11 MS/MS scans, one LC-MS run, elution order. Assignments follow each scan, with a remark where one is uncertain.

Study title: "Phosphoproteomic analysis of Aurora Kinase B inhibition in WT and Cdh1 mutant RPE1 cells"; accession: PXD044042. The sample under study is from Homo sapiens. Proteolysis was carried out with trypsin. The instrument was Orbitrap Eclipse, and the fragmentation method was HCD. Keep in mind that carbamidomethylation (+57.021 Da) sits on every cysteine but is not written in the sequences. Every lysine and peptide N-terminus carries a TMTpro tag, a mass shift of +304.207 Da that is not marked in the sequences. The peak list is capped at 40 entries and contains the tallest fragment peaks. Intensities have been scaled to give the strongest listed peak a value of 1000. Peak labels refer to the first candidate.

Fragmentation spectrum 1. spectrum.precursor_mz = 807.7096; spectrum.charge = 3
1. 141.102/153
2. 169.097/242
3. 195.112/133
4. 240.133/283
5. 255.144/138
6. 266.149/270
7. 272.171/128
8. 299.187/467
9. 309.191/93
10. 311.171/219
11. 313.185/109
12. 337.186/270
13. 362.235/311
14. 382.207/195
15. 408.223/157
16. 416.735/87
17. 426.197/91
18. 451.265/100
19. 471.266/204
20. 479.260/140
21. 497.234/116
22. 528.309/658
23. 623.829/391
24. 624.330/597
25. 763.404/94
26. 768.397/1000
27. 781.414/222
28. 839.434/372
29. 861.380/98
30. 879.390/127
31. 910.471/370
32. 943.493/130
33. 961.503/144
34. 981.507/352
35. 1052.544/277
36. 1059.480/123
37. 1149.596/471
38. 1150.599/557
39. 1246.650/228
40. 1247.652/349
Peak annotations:
768.397  y7
528.309  b3-H3PO4
624.330  y13++ iso1
1150.599  y12 iso1
1149.596  y12
623.829  y13++
839.434  y8
910.471  y9
981.507  y10
1247.652  y13 iso1
362.235  b1
240.133  int PAA
1052.544  y11
266.149  int PPA
337.186  int PPAA
169.097  int PA
1246.650  y13
311.171  int PAAA
471.266  y4
382.207  int PAAAA
408.223  int PPAAA
141.102  int PA-CO
479.260  int PPAAAA
255.144  y2-NH3
195.112  int PP
272.171  y2
879.390  b6-H3PO4
497.234  int PAEQA
426.197  int PAEQ
Peptide: GPS[Phospho]PSS[Phospho]PTPPAAAAPAEQAPR, 70%; else GPS[Phospho]PS[Phospho]SPTPPAAAAPAEQAPR, 20%
Source protein: Glucocorticoid-induced transcript 1 protein (GLCCI1, Q86VQ1)

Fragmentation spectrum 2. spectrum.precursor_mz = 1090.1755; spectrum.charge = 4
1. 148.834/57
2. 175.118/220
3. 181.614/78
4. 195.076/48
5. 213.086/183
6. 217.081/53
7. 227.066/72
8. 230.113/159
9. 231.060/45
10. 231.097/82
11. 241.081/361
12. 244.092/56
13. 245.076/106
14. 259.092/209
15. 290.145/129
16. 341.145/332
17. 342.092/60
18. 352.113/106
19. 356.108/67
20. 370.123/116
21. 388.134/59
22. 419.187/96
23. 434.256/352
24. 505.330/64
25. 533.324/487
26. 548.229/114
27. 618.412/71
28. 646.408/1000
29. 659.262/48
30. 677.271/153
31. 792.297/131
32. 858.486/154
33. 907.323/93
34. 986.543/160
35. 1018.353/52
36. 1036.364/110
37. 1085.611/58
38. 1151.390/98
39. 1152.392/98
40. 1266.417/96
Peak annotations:
646.408  b3
533.324  b2
241.081  int EE-H2O
434.256  b1
341.145  int PDQ
175.118  y1
259.092  int EE
213.086  int PD
986.543  b6
858.486  b5
677.271  y5
792.297  y6
290.145  y2
370.123  int EEE-H2O
548.229  y4
1036.364  y8
245.076  int ED
1152.392  y9 iso1
1151.390  y9
1266.417  y10
419.187  y3
907.323  y7
231.097  int EE-CO
227.066  int ED-H2O
618.412  a3
505.330  a2
388.134  int EEE
1085.611  b7
244.092  int DQ
217.081  int ED-CO
1018.353  y8-H2O
659.262  y5-H2O
231.060  int DD
Peptide: EVLPDQVEEEEENDDQEEEEEDEDDEDDEEEDR, 99%
Source protein: Ribosomal biogenesis protein LAS1L (LAS1L, Q9Y4W2)

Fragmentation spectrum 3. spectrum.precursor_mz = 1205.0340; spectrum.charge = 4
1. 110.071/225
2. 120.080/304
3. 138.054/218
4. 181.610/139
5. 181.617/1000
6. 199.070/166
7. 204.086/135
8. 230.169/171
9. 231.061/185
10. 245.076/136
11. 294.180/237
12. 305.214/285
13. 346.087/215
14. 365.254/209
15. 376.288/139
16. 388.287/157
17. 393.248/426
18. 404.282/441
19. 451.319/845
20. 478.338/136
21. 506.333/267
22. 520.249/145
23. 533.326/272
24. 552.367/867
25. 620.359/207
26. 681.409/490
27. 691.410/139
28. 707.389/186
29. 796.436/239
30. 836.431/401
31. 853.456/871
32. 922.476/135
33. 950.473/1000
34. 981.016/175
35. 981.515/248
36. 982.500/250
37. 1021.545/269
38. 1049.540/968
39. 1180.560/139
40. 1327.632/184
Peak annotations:
950.473  b6
1049.540  b7
853.456  y5
552.367  y2
451.319  y1
681.409  y3
404.282  b1
393.248  int PPVV
836.431  b5
120.080  imm(F)
305.214  whole tag
533.326  b2
1021.545  a7
506.333  int PPVVI
982.500  y6
981.515  b16++ iso1
796.436  y4
294.180  int PPV
110.071  imm(H)
346.087  int DDD
620.359  b3
707.389  b4
231.061  int DD
1327.632  y9-H3PO4
981.016  b16++
520.249  int PSPTH
376.288  a1
245.076  int DE
922.476  b15-H2O++
Peptide: VESSENVPSPTHPPVVINAADDDEDDDDQFS[Phospho]EEGDETK, 75%; else VESSENVPS[Phospho]PTHPPVVINAADDDEDDDDQFSEEGDETK, 10%
Source protein: Zinc finger CCCH domain-containing protein 11A (ZC3H11A, O75152)

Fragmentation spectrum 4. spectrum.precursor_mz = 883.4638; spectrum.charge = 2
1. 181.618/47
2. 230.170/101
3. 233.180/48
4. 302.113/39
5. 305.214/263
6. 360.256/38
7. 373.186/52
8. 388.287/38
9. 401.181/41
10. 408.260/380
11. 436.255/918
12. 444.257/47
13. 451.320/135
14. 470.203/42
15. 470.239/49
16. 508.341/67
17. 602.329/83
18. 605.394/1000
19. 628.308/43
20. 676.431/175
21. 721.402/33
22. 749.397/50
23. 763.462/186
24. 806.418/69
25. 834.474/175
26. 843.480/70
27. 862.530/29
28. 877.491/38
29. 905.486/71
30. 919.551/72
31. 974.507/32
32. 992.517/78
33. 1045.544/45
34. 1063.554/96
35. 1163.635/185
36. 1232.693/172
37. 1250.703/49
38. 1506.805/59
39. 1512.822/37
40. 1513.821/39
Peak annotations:
605.394  y3
436.255  b1
408.260  a1
305.214  whole tag
763.462  y5
676.431  y4
834.474  precursor-H3PO4++
1232.693  y10-H3PO4
451.320  y1
1063.554  b8-H3PO4
602.329  b3-H3PO4
992.517  b7-H3PO4
919.551  y7
905.486  b6-H3PO4
806.418  b5-H3PO4
508.341  y2
749.397  b4-H3PO4
862.530  y6
Peptide: MPS[Phospho]FGVSAPGK, 99%
Source protein: Protein AHNAK2 (AHNAK2, Q8IVF2)

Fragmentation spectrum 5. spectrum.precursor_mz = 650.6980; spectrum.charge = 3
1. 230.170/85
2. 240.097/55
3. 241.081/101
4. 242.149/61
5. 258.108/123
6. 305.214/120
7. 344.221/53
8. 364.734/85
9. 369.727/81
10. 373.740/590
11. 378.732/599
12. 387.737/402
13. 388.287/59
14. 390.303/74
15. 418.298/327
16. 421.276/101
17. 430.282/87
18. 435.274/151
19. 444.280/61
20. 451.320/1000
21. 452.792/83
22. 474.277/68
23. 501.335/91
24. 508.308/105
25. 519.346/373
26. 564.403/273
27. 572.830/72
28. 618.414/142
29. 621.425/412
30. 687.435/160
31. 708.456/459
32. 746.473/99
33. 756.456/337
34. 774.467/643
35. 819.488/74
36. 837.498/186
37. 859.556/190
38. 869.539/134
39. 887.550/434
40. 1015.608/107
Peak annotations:
451.320  y1
774.467  b5-H3PO4
708.456  y4
887.550  b6-H3PO4
621.425  y3
519.346  b2
418.298  b1
564.403  y2
837.498  y5
687.435  b4-H3PO4
618.414  b3
258.108  int QE
305.214  whole tag
1015.608  b7-H3PO4
501.335  b2-H2O
390.303  a1
819.488  y5-H2O
474.277  y6-H2O++
242.149  int LQ
240.097  int QE-H2O
Peptide: LTVS[Phospho]SLQESGLK, 85%; else LTVSS[Phospho]LQESGLK, 15%
Source protein: Filamin-A (FLNA, P21333)

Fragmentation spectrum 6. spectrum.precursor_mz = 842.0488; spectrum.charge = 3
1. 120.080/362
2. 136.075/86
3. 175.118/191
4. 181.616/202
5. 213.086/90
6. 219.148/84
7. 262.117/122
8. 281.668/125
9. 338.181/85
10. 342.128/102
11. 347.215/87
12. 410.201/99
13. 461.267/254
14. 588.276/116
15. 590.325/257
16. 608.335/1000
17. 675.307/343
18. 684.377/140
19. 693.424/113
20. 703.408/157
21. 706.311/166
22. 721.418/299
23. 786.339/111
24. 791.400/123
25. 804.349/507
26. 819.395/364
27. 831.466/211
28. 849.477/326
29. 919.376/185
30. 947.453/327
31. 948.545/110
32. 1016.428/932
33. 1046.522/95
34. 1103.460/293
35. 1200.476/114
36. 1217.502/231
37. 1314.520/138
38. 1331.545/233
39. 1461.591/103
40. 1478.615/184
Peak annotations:
608.335  b3-H3PO4
1016.428  y8
804.349  y6
819.395  b4
120.080  imm(F)
675.307  y5
947.453  b5
849.477  b5-H3PO4
721.418  b4-H3PO4
1103.460  y9
461.267  b2-H3PO4
1331.545  y11
1217.502  y10
175.118  y1
919.376  y7
1478.615  y12
706.311  b3
1314.520  y11-NH3
791.400  a4
262.117  int FN
588.276  y4
1200.476  y10-NH3
786.339  y6-H2O
948.545  b6-H3PO4
1461.591  y12-NH3
342.128  int PDE
1046.522  b6
213.086  int PD
136.075  imm(Y)
338.181  y2
Peptide: SS[Phospho]FLQVFNNSPDESSYYR, 70%; else S[Phospho]SFLQVFNNSPDESSYYR, 30%
Source protein: Protein transport protein Sec23A (SEC23A, Q15436)

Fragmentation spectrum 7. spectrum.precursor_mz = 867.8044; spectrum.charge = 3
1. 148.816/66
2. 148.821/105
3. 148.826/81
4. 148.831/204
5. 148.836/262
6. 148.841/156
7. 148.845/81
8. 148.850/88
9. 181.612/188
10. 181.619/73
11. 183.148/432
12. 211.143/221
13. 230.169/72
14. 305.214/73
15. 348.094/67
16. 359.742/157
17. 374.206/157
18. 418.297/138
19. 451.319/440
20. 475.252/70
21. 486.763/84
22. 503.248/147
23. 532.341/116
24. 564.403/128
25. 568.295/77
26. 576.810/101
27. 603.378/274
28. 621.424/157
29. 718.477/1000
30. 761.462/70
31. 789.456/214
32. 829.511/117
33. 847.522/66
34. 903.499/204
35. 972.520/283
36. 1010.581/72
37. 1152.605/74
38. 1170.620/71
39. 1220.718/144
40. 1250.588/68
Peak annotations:
718.477  y4
451.319  y1
183.148  int LP-CO
972.520  b6-H3PO4
603.378  b3
211.143  int LP
789.456  b4
903.499  b5
374.206  int PIY
359.742  y4++
621.424  y3
503.248  int PIYE
1220.718  y8
418.297  b1
564.403  y2
829.511  y5-H2O
532.341  b2
305.214  whole tag
1010.581  y6
1170.620  b8-H3PO4
761.462  a4
1250.588  b8-H2O
847.522  y5
Peptide: INAWNS[Phospho]PTLPIYEPGLK, 99%
Source protein: UDP-glucose 6-dehydrogenase (UGDH, O60701)

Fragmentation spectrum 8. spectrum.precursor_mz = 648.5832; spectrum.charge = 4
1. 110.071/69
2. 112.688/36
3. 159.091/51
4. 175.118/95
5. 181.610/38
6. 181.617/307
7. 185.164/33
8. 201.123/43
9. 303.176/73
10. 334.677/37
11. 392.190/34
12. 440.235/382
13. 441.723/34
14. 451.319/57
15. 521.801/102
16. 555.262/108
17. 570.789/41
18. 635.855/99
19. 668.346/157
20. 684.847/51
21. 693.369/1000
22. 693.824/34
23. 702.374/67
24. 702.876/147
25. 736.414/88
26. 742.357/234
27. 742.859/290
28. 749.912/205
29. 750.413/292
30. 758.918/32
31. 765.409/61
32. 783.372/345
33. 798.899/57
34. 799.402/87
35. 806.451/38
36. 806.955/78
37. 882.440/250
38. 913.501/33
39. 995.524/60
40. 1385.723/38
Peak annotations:
693.369  b9-H3PO4++
440.235  y3
783.372  y6
750.413  b10-H3PO4++ iso1
742.859  b9++ iso1
882.440  y7
742.357  b9++
749.912  b10-H3PO4++
668.346  y5
555.262  y4
521.801  b6-H3PO4++
635.855  b8-H3PO4++
175.118  y1
799.402  b10++ iso1
303.176  y2
110.071  imm(H)
995.524  y8
798.899  b10++
684.847  b8++
570.789  b6++
806.451  b11-H3PO4++
1385.723  b9-H3PO4
334.677  y5++
392.190  y6++
441.723  y7++
913.501  b13-H3PO4++
Peptide: T[Phospho]RLQQELDDLLVDLDHQR, 99%
Source protein: Myosin-9 (MYH9, P35579)

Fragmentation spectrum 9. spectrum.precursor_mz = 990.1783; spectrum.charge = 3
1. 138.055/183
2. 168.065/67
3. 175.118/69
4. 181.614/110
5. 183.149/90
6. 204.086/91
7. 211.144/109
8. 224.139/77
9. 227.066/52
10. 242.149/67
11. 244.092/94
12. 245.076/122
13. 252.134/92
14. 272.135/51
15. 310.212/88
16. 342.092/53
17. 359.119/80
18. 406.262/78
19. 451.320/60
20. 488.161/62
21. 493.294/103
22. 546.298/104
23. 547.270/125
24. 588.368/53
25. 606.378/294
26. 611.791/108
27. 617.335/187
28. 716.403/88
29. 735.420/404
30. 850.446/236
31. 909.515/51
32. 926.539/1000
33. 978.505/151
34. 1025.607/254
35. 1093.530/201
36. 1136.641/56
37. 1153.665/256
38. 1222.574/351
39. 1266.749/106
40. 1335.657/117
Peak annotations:
926.539  y9
735.420  b4
1222.574  b8
606.378  b3
1153.665  y11
1025.607  y10
850.446  b5
1093.530  b7
617.335  y6
978.505  b6
245.076  int ED
1335.657  b9
211.144  int PL
1266.749  y12
546.298  y5
493.294  b2
244.092  int DQ
183.149  int PL-CO
310.212  int VPL
716.403  y7
359.119  int DQD
406.262  b1
175.118  y1
242.149  int LQ
488.161  int EDQD
1136.641  y11-NH3
588.368  b3-H2O
227.066  int ED-H2O
909.515  y9-NH3
272.135  y2-NH3
Peptide: TSIEDQDELSS[Phospho]LLQVPLVAGTVNR, 55%; else TSIEDQDELS[Phospho]SLLQVPLVAGTVNR, 45%
Source protein: Eukaryotic translation initiation factor 6 (EIF6, P56537)

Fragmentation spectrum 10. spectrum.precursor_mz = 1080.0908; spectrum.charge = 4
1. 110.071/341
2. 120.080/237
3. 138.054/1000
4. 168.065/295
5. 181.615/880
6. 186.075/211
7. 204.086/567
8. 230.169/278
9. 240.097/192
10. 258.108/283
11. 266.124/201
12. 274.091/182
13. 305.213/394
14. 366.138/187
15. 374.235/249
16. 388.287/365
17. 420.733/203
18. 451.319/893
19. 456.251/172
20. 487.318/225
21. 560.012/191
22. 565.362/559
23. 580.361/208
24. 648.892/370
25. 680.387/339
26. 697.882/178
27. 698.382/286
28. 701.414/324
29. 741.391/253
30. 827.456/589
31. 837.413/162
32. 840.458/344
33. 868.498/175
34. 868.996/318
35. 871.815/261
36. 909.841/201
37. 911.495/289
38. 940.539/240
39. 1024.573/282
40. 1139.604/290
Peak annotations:
451.319  y1
827.456  y4
565.362  y2
305.213  whole tag
648.892  b6-H3PO4++
110.071  imm(H)
680.387  y3
701.414  b4-H3PO4
868.996  y12++ iso1
698.382  b6++ iso1
940.539  y5
120.080  imm(F)
487.318  b2-H3PO4
697.882  b6++
868.498  y12++
Peptide: S[Phospho]IVDYKPNLDLLEQQHQLIQEALIFDNK, 90%
Source protein: Alpha-actinin-4 (ACTN4, O43707)

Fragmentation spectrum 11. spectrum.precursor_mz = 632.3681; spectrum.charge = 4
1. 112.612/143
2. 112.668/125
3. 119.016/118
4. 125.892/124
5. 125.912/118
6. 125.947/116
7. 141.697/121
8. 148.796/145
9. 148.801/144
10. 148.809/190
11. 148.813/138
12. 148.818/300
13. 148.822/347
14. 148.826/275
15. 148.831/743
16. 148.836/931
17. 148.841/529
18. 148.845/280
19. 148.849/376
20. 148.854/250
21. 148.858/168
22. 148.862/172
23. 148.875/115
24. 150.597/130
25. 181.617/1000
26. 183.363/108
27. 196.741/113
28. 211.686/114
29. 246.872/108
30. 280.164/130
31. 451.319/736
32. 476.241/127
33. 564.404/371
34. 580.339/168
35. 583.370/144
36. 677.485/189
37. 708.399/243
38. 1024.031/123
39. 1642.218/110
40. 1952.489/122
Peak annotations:
451.319  y1
564.404  y2
708.399  b4
677.485  y3
580.339  b3
Peptide: FGAQNEEM[Oxidation]LPSILVLLK, 90%
Source protein: Coatomer subunit gamma-1 (COPG1, Q9Y678)